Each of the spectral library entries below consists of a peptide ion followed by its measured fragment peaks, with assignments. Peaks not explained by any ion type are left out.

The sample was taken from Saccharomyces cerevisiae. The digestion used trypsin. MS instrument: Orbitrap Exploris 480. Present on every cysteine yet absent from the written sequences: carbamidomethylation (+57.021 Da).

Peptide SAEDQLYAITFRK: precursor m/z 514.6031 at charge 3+
1139.660 [3] (y9)
1011.602 [21] (y8)
898.514 [71] (y7)
881.486 [3] (y7-NH3)
735.450 [73] (y6)
718.432 [4] (y6-NH3)
692.367 [9] (y11 2+)
683.364 [5] (y11-H2O 2+)
664.414 [35] (y5)
644.287 [5] (b6)
627.847 [8] (y10 2+)
626.276 [3] (b6-H2O)
570.335 [3] (y9 2+)
561.820 [10] (y9-NH3 2+)
561.330 [5] (y9-H2O 2+)
551.330 [43] (y4)
534.306 [4] (y4-NH3)
531.206 [6] (b5)
506.302 [5] (y8 2+)
486.219 [6] (int(EDQL))
450.282 [10] (y3)
449.763 [3] (y7 2+)
433.253 [3] (y3-NH3)
405.222 [3] (int(TFR))
403.144 [3] (b4)
373.135 [18] (int(EDQ))
357.178 [6] (int(DQL))
355.124 [22] (int(EDQ-H2O))
316.113 [3] (int(AED))
303.214 [3] (y2)
288.120 [3] (b3)
277.155 [3] (int(LY))
249.160 [4] (int(LY-CO))
244.093 [26] (int(DQ))
242.149 [3] (int(QL))
214.155 [4] (int(QL-CO))
201.087 [5] (int(AE))
173.092 [7] (int(AE-CO))
159.077 [35] (b2)
136.076 [39] (immonium Y)
131.081 [100] (a2)
120.081 [3] (immonium F)
102.055 [11] (immonium E)
101.071 [14] (immonium Q)
Probability: 0.99

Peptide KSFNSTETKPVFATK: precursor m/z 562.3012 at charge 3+
1020.572 [5] (y9)
895.420 [7] (b8)
891.530 [9] (y8)
877.407 [5] (b8-H2O)
794.359 [8] (b7)
790.485 [5] (y7)
778.900 [13] (y14 2+)
776.362 [5] (b7-H2O)
770.389 [4] (y14-NH3 2+)
735.387 [6] (y13 2+)
665.323 [3] (b6)
662.389 [54] (y6)
661.852 [7] (y12 2+)
647.316 [4] (b6-H2O)
644.373 [6] (y6-H2O)
604.828 [4] (y11 2+)
565.328 [6] (y5)
556.625 [8] (precursor-NH3 3+)
516.284 [3] (int(PVFAT))
466.266 [15] (y4)
460.219 [4] (b4-NH3)
415.231 [6] (int(PVFA))
344.197 [9] (int(PVF))
331.700 [9] (y6 2+)
319.197 [5] (y3)
301.189 [5] (y3-H2O)
248.160 [11] (y2)
235.108 [5] (int(SF))
230.149 [13] (y2-H2O)
226.155 [26] (int(KP))
225.123 [4] (y4-NH3 2+)
216.135 [4] (b2)
207.113 [11] (int(SF-CO))
197.128 [10] (int(PV))
169.133 [13] (int(PV-CO))
147.113 [18] (y1)
130.086 [11] (y1-NH3)
129.102 [100] (y1-H2O)
120.081 [10] (immonium F)
102.055 [6] (immonium E)
101.107 [4] (a1)
Probability: 0.99

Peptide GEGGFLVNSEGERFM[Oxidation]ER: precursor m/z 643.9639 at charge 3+
1253.512 [4] (y10-NH3)
872.410 [67] (y15 2+)
863.903 [9] (y15-NH3 2+)
843.903 [21] (y14 2+)
840.409 [100] (y15-CH4SO 2+)
815.388 [21] (y13 2+)
812.398 [26] (y14-CH4SO 2+ iso1)
811.898 [20] (y14-CH4SO 2+)
783.893 [25] (y13-CH4SO 2+ iso1)
783.388 [23] (y13-CH4SO 2+)
741.854 [76] (y12 2+)
733.347 [5] (y12-NH3 2+)
709.853 [73] (y12-CH4SO 2+)
685.311 [90] (y11 2+)
653.312 [68] (y11-CH4SO 2+)
635.777 [65] (y10 2+)
603.779 [45] (y10-CH4SO 2+)
598.268 [5] (y4)
578.757 [11] (y9 2+)
546.758 [5] (y9-CH4SO 2+)
470.722 [7] (y7 2+)
430.172 [5] (b5-H2O)
375.204 [6] (int(GGFL))
301.116 [4] (b4)
262.119 [19] (int(GGF))
261.160 [5] (int(FL))
244.094 [11] (b3)
233.166 [6] (int(FL-CO))
226.084 [5] (b3-H2O)
213.160 [4] (int(LV))
187.071 [56] (b2)
185.164 [8] (int(LV-CO))
175.119 [19] (y1)
159.077 [67] (a2)
120.081 [53] (immonium F)
102.055 [19] (immonium E)
Probability: 0.99

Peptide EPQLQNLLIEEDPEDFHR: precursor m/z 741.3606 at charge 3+
1399.653 [9] (y11)
1286.559 [26] (y10)
1173.480 [41] (y9)
1155.470 [7] (y9-H2O)
1044.440 [19] (y8)
936.522 [11] (b8)
915.389 [20] (y7)
823.433 [16] (b7)
805.419 [23] (b7-H2O)
800.369 [100] (y6)
710.344 [17] (b6)
694.385 [7] (int(PQLQNL))
692.336 [7] (b6-H2O)
574.271 [15] (y4)
459.247 [18] (y3)
450.238 [7] (b4-H2O)
400.689 [25] (y6 2+)
356.194 [8] (int(LQN))
341.217 [9] (int(NLL))
337.150 [51] (b3-H2O)
243.135 [8] (int(IE))
209.092 [6] (b2-H2O)
175.118 [14] (y1)
120.081 [6] (immonium F)
102.055 [8] (a1)
101.071 [13] (immonium Q)
Probability: 0.99

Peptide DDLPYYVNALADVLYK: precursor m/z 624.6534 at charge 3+
1268.694 [11] (y11)
1105.633 [16] (y10)
1006.555 [40] (y9)
980.429 [6] (b8)
892.519 [25] (y8)
866.396 [14] (b7)
821.479 [50] (y7)
767.329 [29] (b6)
739.330 [14] (a6)
708.395 [100] (y6)
637.361 [34] (y5)
604.258 [16] (b5)
522.330 [23] (y4)
495.264 [8] (y9-NH3 2+)
441.199 [16] (b4)
424.189 [38] (int(PYY))
423.258 [30] (y3)
399.225 [20] (int(LADV))
377.183 [8] (int(YVN))
344.146 [13] (b3)
328.187 [8] (int(DVL))
327.135 [7] (int(YY))
316.151 [9] (a3)
310.177 [45] (y2)
300.155 [10] (int(LAD))
286.139 [29] (int(ADV))
285.158 [8] (int(VNA))
261.124 [52] (int(PY))
233.128 [51] (int(PY-CO))
231.061 [51] (b2)
214.119 [10] (int(VN))
213.160 [8] (int(VL))
203.066 [16] (a2)
186.088 [11] (int(NA))
185.129 [10] (int(AL))
158.092 [11] (int(NA-CO))
157.134 [10] (int(AL-CO))
147.113 [28] (y1)
136.076 [73] (immonium Y)
130.086 [11] (y1-NH3)
129.103 [18] (y1-H2O)
Probability: 0.99

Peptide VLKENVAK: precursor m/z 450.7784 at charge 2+
801.483 [34] (y7)
688.398 [100] (y6)
683.413 [9] (b6)
670.390 [6] (y6-H2O)
584.341 [11] (b5)
560.303 [39] (y5)
542.297 [13] (y5-H2O)
431.263 [9] (y4)
401.243 [23] (y7 2+)
344.701 [23] (y6 2+)
343.162 [7] (int(ENV))
336.187 [8] (y6-NH3 2+)
242.188 [4] (int(LK))
218.151 [11] (y2)
213.160 [13] (b2)
185.165 [51] (a2)
147.113 [22] (y1)
130.086 [9] (y1-NH3)
129.102 [52] (y1-H2O)
Probability: 0.99